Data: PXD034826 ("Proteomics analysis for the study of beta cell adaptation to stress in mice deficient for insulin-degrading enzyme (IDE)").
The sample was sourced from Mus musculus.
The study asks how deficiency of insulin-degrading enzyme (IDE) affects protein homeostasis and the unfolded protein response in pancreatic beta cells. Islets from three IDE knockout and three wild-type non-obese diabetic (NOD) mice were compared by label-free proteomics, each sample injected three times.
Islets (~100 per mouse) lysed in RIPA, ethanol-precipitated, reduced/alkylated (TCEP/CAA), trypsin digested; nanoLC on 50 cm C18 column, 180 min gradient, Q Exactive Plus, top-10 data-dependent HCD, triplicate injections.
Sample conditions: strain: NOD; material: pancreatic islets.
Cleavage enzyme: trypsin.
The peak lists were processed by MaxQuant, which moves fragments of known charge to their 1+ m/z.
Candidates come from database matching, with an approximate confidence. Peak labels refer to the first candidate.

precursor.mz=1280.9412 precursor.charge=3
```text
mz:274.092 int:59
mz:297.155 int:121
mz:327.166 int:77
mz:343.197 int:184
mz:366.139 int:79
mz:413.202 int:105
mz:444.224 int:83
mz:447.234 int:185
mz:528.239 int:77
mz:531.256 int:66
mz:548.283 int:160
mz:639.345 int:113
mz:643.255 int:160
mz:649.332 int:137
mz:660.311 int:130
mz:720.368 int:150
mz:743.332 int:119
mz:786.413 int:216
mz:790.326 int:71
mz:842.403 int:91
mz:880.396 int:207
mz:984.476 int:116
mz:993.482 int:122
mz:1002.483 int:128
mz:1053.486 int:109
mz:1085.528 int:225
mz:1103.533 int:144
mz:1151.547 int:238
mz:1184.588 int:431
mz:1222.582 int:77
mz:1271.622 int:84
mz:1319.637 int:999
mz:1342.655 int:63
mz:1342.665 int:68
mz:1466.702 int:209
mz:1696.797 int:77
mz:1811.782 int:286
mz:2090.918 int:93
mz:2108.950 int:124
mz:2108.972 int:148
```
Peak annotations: int(PAQ) at 297.155, int(PAGT) at 327.166, b3+ at 343.197, int(PTVD) at 413.202, int(PAQF) at 444.224, y4+ at 447.234, y5-NH3+ at 531.256, y5+ at 548.283, b6+ at 639.345, int(PTVDDD) at 643.255, y6+ at 649.332, y7+ at 720.368, b7+ at 786.413, y8+ at 880.396, b9-H2O+ at 984.476, y9+ at 993.482, b9+ at 1002.483, b10-H2O+ at 1085.528, b10+ at 1103.533, y11+ at 1151.547, b11-H2O+ at 1184.588, y12+ at 1222.582, b12-H2O+ at 1271.622, y13+ at 1319.637, b13-H2O+ at 1342.665, y14+ at 1466.702, y17+ at 1811.782, y20+ at 2108.950
Putative IDs:
#1 (+57.02)-LATPAQFSETVSAVC(+57.02)LPTVDDDFPAGTLC(+57.02)ATTGWGK (confidence 0.65)
Observed mass: 3839.802 Da